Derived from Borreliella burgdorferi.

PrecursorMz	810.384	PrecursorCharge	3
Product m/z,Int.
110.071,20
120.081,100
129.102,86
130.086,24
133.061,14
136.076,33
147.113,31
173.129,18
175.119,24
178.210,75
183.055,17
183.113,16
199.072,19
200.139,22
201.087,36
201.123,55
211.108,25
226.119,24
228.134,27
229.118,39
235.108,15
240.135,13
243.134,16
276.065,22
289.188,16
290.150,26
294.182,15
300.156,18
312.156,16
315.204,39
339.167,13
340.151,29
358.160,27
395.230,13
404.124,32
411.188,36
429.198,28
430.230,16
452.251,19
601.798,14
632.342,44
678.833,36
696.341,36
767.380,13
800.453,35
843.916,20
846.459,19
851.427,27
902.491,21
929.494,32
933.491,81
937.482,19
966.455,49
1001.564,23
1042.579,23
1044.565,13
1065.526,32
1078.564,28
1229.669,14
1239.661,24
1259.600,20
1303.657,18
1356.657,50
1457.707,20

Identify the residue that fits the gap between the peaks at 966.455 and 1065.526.
Observed difference: 99.071. Matching residue: valine (V). Residue mass: 99.068.

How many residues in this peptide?
Peptide length = 21 residues.

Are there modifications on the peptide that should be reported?
Yes - carbamidomethylation on C2.

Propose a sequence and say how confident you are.
DC[Carbamidomethyl]QINIIDTPGHVDFTAEVER
Conf.: 0.99
Next best: none

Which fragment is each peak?
175.12 = y1 | 851.43 = y7 | 966.46 = y8 | 1065.53 = y9 | 601.80 = y10²⁺ | 1259.60 = y11 | 1356.66 = y12 | 678.83 = y12²⁺ | 1457.71 = y13 | 276.07 = b2 | 404.12 = b3 | 300.16 = internal-AEV | 340.15 = internal-EVE-H2O | 358.16 = internal-EVE | 429.20 = internal-AEVE | 110.07 = immonium H | 120.08 = immonium F

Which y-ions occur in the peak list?
y1, y7, y8, y9, y10, y11, y12 and y13.

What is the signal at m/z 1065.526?
m/z 1065.526 corresponds to y9, i.e. the last 9 residues (VDFTAEVER), charge 1+.

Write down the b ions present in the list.
b2 and b3.